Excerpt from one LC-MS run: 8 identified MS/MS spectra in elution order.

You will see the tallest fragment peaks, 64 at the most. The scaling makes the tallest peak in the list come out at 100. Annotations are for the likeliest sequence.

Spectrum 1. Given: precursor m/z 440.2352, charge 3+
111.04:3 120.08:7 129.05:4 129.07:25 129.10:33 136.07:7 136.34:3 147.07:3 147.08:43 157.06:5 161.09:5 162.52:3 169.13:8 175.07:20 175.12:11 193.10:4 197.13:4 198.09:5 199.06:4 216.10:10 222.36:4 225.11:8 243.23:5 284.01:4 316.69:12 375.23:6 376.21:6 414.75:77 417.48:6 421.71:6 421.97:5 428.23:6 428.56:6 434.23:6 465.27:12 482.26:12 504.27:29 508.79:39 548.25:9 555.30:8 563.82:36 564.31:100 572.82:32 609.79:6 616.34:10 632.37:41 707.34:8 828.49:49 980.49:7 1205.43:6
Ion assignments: a(2) 147.08, b(2)-18 157.06, internal-PV-28 169.13, b(2) 175.07, y(1) 175.12, internal-PV 197.13, internal-SQ-18 198.09, internal-SQ 216.10, y(5)(2+) 316.69, y(3) 375.23, y(7)(2+) 414.75, precursor-18(3+) 434.23, y(8)(2+) 465.27, y(4) 504.27, y(9)(2+) 508.79, y(10)-18(2+) 563.82, y(10)-17(2+) 564.31, y(10)(2+) 572.82, y(11)(2+) 616.34, y(5) 632.37, y(7) 828.49
Shortlist:
1. SSQSTPVKETVR, probability 99%
Calculated monoisotopic mass: 1317.6888 Da | Source protein: MORC family CW-type zinc finger protein 1 (MORC1, Q86VD1) | Location: 808-819 | Order not shown by the fragments: P6-V7, T10-V11

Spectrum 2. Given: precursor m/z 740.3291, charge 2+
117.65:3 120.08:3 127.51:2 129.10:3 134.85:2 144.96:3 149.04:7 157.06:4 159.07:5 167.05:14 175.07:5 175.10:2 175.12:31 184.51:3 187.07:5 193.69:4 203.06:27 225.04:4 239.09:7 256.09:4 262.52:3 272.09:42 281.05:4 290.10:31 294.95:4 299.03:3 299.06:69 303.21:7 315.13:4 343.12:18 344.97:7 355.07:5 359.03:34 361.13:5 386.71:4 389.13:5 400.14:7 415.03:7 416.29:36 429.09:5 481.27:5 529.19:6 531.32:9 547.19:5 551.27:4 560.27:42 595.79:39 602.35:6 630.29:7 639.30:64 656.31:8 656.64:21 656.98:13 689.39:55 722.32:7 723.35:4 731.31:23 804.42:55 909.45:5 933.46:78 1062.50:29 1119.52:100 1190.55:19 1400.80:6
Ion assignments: internal-SA 159.07, a(2) 175.07, y(1) 175.12, internal-GE 187.07, b(2) 203.06, b(3)-18 272.09, b(3) 290.10, y(2) 303.21, b(4)-18 343.12, b(4) 361.13, internal-DSAD 389.13, b(5)-18 400.14, y(3) 416.29, b(6)-18 529.19, y(4) 531.32, b(6) 547.19, y(10)-18(2+) 551.27, y(10)(2+) 560.27, y(11)(2+) 595.79, y(5) 602.35, y(12)-18(2+) 630.29, y(12)(2+) 639.30, y(6) 689.39, precursor-18(2+) 731.31, y(7) 804.42, y(8) 933.46, y(9) 1062.50, y(10) 1119.52, y(11) 1190.55
Shortlist:
1. SDSAGEEDSADLKR, probability 99%
Calculated monoisotopic mass: 1478.6485 Da | Source protein: ATPase MORC2 (MORC2, Q9Y6X9) | Location: 777-790 | Order not shown by the fragments: S1-D2

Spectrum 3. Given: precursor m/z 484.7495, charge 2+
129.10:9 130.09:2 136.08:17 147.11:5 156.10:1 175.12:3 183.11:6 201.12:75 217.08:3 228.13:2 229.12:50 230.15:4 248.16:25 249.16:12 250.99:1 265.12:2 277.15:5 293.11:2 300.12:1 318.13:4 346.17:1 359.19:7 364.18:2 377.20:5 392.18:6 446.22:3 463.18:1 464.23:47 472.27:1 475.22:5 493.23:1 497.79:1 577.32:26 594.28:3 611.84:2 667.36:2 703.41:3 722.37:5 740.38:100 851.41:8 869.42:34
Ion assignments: y(1)-18 129.10, y(1)-17 130.09, imm. Y 136.08, y(1) 147.11, a(2) 201.12, internal-SE 217.08, b(2) 229.12, y(2)-18 230.15, y(2) 248.16, internal-YI-28 249.16, internal-EY-28 265.12, internal-YI 277.15, internal-EY 293.11, internal-SET-18 300.12, internal-SET 318.13, y(3)-18 359.19, a(3) 364.18, y(3) 377.20, b(3) 392.18, y(4)-18 446.22, y(4) 464.23, internal-EYIS 493.23, y(5) 577.32, y(6)-18 722.37, y(6) 740.38, y(7)-18 851.41, y(7) 869.42
Shortlist:
1. VEYISETK, probability 99%
Calculated monoisotopic mass: 967.4862 Da | Source protein: MORC family CW-type zinc finger protein 1 (MORC1, Q86VD1) | Location: 632-639 | Order not shown by the fragments: none

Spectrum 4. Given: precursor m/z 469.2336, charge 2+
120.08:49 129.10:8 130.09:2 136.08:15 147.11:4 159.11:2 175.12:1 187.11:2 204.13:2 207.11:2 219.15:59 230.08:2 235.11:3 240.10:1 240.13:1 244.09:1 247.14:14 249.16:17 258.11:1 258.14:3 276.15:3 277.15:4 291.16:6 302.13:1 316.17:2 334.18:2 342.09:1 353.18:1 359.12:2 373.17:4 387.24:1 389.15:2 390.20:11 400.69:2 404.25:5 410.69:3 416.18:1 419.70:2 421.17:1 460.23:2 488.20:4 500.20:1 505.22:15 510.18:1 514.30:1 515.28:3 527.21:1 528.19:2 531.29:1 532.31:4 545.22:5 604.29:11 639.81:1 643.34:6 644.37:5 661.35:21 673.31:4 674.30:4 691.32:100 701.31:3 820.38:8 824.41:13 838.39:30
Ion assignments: imm. F 120.08, y(1)-18 129.10, y(1)-17 130.09, y(1) 147.11, internal-SV-28 159.11, internal-SV 187.11, internal-FS-28 207.11, a(2) 219.15, internal-DN 230.08, internal-FS 235.11, internal-NE 244.09, b(2) 247.14, y(2)-18 258.14, y(2) 276.15, internal-SVD 302.13, b(3)-18 316.17, b(3) 334.18, internal-DNE 359.12, y(3)-17 373.17, y(3) 390.20, y(7)-18(2+) 410.69, internal-SVDN 416.18, y(7)(2+) 419.70, precursor-18(2+) 460.23, y(4)-17 488.20, y(4) 505.22, y(5) 604.29, y(6)-18 673.31, y(6)-17 674.30, y(6) 691.32, y(7)-18 820.38, y(7) 838.39
Shortlist:
1. VFSVDNEK, probability 99%
Calculated monoisotopic mass: 936.4553 Da | Source protein: MORC family CW-type zinc finger protein 1 (MORC1, Q86VD1) | Location: 49-56 | Order not shown by the fragments: none

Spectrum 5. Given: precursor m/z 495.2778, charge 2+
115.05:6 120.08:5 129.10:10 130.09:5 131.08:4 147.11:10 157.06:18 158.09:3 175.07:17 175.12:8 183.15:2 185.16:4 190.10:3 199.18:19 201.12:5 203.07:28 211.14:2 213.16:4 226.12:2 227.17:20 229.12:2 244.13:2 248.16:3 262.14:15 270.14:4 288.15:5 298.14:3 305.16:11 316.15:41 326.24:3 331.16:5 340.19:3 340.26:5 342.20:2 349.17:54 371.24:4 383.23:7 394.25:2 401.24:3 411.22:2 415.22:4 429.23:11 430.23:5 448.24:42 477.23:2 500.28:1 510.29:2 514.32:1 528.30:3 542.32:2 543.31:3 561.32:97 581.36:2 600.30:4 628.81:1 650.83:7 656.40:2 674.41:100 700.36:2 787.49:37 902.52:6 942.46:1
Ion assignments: y(1)-18 129.10, y(1)-17 130.09, y(1) 147.11, a(2) 175.07, internal-LV-28 185.16, internal-II-28 199.18, internal-DI-28 201.12, b(2) 203.07, internal-LV 213.16, internal-II 227.17, internal-DI 229.12, y(2)-18 244.13, y(2) 262.14, a(3) 288.15, b(3)-18 298.14, b(3) 316.15, internal-ILV 326.24, y(3)-18 331.16, internal-IIL 340.26, internal-DII 342.20, y(3) 349.17, y(7)(2+) 394.25, a(4) 401.24, b(4)-18 411.22, internal-LVSD 415.22, b(4) 429.23, y(4)-18 430.23, y(4) 448.24, a(5) 514.32, b(5) 542.32, y(5)-18 543.31, y(5) 561.32, y(6)-18 656.40, y(6) 674.41, y(7) 787.49, y(8) 902.52
Shortlist:
1. SDIILVSDK, probability 99%
Calculated monoisotopic mass: 988.5441 Da | Source protein: MORC family CW-type zinc finger protein 1 (MORC1, Q86VD1) | Location: 725-733 | Order not shown by the fragments: none

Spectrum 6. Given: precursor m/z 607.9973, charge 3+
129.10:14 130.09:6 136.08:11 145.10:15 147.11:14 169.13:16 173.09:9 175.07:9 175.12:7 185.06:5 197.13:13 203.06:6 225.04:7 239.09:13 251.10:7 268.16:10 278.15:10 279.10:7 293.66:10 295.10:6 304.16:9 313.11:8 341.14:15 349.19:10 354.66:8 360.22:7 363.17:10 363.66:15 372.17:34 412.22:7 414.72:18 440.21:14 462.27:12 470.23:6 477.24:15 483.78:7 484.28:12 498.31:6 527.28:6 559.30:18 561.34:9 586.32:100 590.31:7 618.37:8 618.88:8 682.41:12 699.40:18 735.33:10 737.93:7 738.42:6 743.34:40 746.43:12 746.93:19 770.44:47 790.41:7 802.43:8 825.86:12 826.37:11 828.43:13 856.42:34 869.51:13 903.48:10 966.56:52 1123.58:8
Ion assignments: y(1)-18 129.10, y(1)-17 130.09, y(1) 147.11, internal-PV-28 169.13, a(2) 175.07, b(2)-18 185.06, internal-PV 197.13, b(2) 203.06, internal-PVA 268.16, y(5)(2+) 293.66, b(3)-18 313.11, internal-PEN 341.14, y(3) 360.22, b(6)-18(2+) 363.17, b(6)-17(2+) 363.66, b(6)(2+) 372.17, internal-PENV 440.21, b(8)(2+) 477.24, y(9)(2+) 483.78, y(5) 586.32, y(11)(2+) 618.37, y(11)(2+)+i 618.88, y(12)(2+) 682.41, y(6) 699.40, y(13)-17(2+) 737.93, b(6) 743.34, y(13)(2+) 746.43, y(13)(2+)+i 746.93, y(7) 770.44, a(7) 828.43, b(7) 856.42, y(8) 869.51, y(9) 966.56, b(10) 1123.58
Shortlist:
1. N[+0.9840]SQQQRIPVALPENVK, probability 98%
Calculated monoisotopic mass: 1820.9745 Da | Source protein: MORC family CW-type zinc finger protein 1 (MORC1, Q86VD1) | Location: 650-665 | Order not shown by the fragments: N1-S2, P12-E13, N14-V15

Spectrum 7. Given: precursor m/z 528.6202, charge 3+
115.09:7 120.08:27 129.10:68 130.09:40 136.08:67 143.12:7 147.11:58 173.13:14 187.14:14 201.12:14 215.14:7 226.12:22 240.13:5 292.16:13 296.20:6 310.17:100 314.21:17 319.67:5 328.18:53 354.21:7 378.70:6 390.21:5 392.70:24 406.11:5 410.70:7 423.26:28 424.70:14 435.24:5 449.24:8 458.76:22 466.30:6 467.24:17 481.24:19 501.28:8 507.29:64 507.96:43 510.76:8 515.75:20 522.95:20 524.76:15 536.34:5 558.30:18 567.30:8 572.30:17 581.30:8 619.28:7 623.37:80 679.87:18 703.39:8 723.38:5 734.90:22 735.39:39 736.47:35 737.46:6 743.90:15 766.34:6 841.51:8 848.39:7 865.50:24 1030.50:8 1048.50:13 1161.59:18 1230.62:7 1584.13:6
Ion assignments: imm. F 120.08, y(1)-18 129.10, y(1)-17 130.09, imm. Y 136.08, y(1) 147.11, internal-LS-28 173.13, internal-LS 201.12, b(2) 226.12, y(2)-18 292.16, internal-LSI-18 296.20, y(2) 310.17, internal-LSI 314.21, b(3) 354.21, y(3) 423.26, b(7)(2+) 424.70, b(8)(2+) 481.24, b(4) 501.28, precursor-64(3+) 507.29, b(9)-18(2+) 515.75, precursor-17(3+) 522.95, b(9)(2+) 524.76, y(4) 536.34, b(10)-18(2+) 572.30, b(10)(2+) 581.30, y(5) 623.37, y(11)(2+) 679.87, y(12)-18(2+) 734.90, y(12)-17(2+) 735.39, y(6) 736.47, y(12)(2+) 743.90, b(7) 848.39, y(7) 865.50, b(9)-18 1030.50, b(9) 1048.50, b(10) 1161.59, y(10) 1230.62
Shortlist:
1. PQKFAM[+15.9949]ELSIIYK, probability 99%
Calculated monoisotopic mass: 1582.8429 Da | Source protein: MORC family CW-type zinc finger protein 1 (MORC1, Q86VD1) | Location: 161-173 | Order not shown by the fragments: A5-M6

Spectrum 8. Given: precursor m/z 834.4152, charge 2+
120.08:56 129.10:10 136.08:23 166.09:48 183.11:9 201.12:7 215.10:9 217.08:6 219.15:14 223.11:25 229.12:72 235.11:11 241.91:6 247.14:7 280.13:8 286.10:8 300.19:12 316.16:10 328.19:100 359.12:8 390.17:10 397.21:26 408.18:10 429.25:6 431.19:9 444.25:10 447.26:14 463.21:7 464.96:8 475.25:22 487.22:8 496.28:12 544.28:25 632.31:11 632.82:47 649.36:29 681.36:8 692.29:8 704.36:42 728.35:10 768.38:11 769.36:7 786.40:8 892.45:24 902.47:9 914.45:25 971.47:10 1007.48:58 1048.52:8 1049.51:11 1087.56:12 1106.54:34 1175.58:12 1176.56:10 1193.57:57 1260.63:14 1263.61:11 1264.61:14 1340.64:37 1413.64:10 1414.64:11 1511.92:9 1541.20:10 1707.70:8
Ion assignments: imm. F 120.08, y(1) 166.09, a(2) 201.12, internal-DV 215.10, internal-VF-28 219.15, y(2) 223.11, b(2) 229.12, internal-FS 235.11, internal-VF 247.14, y(3) 280.13, a(3) 300.19, b(3) 328.19, internal-DNE 359.12, y(4) 408.18, a(4) 447.26, b(4) 475.25, b(5)-18 544.28, y(6) 649.36, y(14)-17(2+) 769.36, y(8) 892.45, y(9) 1007.48, y(10) 1106.54, y(11)-17 1176.56, y(11) 1193.57, b(11) 1260.63, y(12) 1340.64
Shortlist:
1. LDVFSVDNEKLQGGF, probability 99%
Calculated monoisotopic mass: 1666.8203 Da | Source protein: MORC family CW-type zinc finger protein 1 (MORC1, Q86VD1) | Location: 47-61 | Order not shown by the fragments: L1-D2, N8-E9, K10-L11

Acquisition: Species of origin: Homo sapiens. The data were collected using HCD fragmentation.